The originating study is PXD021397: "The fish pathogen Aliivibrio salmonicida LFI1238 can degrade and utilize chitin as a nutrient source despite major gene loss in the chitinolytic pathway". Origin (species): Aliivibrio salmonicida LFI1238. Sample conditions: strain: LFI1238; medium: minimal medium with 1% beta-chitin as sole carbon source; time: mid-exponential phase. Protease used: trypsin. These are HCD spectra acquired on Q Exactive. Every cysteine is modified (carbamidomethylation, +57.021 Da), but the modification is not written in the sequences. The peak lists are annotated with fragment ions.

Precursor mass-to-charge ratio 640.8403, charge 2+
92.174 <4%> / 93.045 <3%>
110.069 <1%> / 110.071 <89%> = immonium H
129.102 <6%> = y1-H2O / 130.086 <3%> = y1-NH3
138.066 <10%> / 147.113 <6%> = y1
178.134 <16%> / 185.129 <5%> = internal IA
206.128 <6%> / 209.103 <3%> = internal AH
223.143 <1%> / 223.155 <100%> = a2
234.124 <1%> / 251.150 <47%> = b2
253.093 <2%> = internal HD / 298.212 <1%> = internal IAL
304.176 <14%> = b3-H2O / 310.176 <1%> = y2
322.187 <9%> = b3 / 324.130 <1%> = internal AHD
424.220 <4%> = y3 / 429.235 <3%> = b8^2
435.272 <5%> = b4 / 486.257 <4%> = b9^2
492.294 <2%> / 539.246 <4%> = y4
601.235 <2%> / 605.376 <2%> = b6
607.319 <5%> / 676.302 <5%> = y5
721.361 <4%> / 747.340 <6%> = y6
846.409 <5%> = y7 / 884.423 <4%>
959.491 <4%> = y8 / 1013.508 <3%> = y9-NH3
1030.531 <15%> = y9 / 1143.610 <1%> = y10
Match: HIALVAHDNYK, confident, 99%
PTMs: none
Molecular formula: C58H89N17O16
Share of listed intensity explained: 85%
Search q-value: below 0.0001
Organism: Aliivibrio salmonicida
Stretches of unproven order: none